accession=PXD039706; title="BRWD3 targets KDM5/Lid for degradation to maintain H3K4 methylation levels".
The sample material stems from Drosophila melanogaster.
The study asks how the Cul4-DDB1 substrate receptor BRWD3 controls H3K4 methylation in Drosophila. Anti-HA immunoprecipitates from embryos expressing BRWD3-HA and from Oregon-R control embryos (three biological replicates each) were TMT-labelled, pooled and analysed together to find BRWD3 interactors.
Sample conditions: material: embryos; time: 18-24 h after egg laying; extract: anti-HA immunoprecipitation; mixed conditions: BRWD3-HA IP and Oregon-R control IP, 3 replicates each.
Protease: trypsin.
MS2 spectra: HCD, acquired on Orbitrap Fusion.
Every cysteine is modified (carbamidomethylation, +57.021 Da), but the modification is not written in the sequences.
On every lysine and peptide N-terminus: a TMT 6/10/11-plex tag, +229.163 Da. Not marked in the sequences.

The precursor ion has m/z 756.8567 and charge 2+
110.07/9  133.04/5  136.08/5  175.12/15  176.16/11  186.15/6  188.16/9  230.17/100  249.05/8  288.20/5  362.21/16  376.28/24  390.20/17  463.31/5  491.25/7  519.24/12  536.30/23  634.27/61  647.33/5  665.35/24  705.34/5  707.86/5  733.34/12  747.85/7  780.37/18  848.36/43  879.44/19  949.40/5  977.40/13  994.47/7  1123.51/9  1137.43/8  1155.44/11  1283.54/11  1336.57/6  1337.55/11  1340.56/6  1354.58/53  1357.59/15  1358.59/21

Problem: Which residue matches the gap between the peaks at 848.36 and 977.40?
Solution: Measured gap 129.04 versus residue mass 129.04: a match to glutamate (E).

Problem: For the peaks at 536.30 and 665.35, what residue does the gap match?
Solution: Between the peaks lies a gap of 129.05, matching glutamate (E), for which the residue mass is 129.04.

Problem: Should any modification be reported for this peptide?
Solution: No, none to report.

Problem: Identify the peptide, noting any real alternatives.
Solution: CEDVDECK (prob. 0.99)

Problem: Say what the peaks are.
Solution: whole tag = 230.17 | b3 = 634.27 | b5 = 848.36 | y1 = 376.28 | y3 = 665.35 | y2 = 536.30 | y5 = 879.44 | y4 = 780.37 | b1 = 390.20 | a1 = 362.21 | b6 = 977.40 | b4 = 733.34 | b2 = 519.24 | y7 = 1123.51 | b7 = 1137.43 | a2 = 491.25 | y6 = 994.47 | p-18^2+ = 747.85 | y3-18 = 647.33 | a4 = 705.34 | immonium C(cam) = 133.04